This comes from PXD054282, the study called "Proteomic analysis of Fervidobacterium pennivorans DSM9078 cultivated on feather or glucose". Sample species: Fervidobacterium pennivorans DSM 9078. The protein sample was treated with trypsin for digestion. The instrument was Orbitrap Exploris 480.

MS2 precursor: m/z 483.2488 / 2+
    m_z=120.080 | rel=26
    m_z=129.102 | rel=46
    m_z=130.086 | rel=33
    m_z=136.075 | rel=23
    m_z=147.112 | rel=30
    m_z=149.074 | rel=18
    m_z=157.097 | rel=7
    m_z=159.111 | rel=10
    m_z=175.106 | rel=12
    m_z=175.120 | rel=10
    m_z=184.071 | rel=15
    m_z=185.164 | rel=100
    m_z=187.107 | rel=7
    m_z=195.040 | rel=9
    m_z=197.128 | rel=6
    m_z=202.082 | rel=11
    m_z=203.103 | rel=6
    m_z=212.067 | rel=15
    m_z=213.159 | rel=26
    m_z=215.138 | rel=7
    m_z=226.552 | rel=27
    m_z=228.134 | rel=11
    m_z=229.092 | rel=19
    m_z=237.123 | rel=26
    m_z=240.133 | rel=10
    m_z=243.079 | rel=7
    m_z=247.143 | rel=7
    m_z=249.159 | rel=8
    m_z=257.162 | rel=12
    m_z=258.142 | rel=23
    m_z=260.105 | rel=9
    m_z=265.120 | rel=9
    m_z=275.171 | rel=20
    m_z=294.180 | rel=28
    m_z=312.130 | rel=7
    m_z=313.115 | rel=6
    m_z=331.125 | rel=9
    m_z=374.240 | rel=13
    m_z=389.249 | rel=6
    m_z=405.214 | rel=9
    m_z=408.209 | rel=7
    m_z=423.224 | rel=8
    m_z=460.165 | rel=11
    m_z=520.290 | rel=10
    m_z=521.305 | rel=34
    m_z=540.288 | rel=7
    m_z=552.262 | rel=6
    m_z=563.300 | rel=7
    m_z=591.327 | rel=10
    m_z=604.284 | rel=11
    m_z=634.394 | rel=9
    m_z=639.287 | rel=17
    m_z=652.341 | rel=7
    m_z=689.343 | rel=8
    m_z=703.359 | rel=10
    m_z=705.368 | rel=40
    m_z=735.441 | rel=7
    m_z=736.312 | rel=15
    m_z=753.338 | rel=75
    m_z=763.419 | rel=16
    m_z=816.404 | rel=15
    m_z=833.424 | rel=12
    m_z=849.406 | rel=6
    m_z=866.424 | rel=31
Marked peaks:
185.164 → a2
753.338 → y6
129.102 → y1-H2O
130.086 → y1-NH3
866.424 → y7
147.112 → y1
294.180 → y2
120.080 → immonium F
213.159 → b2
736.312 → y6-NH3
460.165 → internal NSEE
405.214 → y3-H2O
331.125 → internal NSE
423.224 → y3
313.115 → internal NSE-H2O
552.262 → y4
Match: VLNSEEFK
Assignment confidence: 0.99
Other possibilities: n/a
Elemental formula: C43H68N10O15
Matched intensity: 43%
Bond coverage: 6 of 7
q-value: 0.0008
Source protein: Glutamyl-tRNA(Gln) amidotransferase subunit A (gatA, H9UEJ7)
Protein positions: 5-12
Protein's organism: Fervidobacterium pennivorans
Observed mass: 964.483 Da
Stretches of unproven order: N3-S4